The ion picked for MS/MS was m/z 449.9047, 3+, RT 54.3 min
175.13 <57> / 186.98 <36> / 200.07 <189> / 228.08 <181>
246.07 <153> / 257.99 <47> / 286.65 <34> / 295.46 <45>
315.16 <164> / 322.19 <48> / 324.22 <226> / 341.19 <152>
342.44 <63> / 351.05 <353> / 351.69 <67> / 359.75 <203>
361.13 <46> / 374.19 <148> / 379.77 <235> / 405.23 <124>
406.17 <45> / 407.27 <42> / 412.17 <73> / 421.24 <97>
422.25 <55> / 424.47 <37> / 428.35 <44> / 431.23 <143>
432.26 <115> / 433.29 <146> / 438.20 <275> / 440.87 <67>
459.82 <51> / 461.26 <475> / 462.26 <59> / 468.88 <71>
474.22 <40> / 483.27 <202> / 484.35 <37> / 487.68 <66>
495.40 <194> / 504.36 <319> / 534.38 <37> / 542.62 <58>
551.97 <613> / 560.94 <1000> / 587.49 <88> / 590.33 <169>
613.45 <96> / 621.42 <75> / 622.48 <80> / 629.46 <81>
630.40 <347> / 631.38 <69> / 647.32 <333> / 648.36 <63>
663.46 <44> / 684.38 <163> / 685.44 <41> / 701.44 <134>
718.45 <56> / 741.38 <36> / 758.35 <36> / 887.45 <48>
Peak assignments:
y1: 175.13
a2: 200.07
b2: 228.08
y2: 246.07
y6++ or b3-NH3: 324.22
b3: 341.19
b7++: 351.05
y7++: 359.75
y3: 374.19
b8++: 379.77
b4: 412.17
y8++: 433.29
y4: 461.26
y4 13C: 462.26
y9++: 468.88
b5: 483.27
b5 13C: 484.35
y10-H2O++: 495.40
y10++: 504.36
b11++: 551.97
y11++: 560.94
b12++: 587.49
y5: 590.33
b6: 630.40
b6 13C: 631.38
y6: 647.32
y6 13C: 648.36
b7-NH3: 684.38
b7-NH3 13C: 685.44
b7: 701.44
y7: 718.45
b8-NH3: 741.38
b8: 758.35
b9: 887.45
Possible identities:
  NLLAAFAGESQAR - secure
Elemental formula: C58H94N18O19
Calculated mass: 1346.6943 Da
Cleavages seen: 11 of 12
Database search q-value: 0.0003

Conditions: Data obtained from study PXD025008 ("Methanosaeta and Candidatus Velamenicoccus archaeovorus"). Proteins were digested with trypsin. Mass spectrometer LTQ Orbitrap Velos, fragmentation CID. Fragment masses are of low resolution, good to about 0.5 m/z.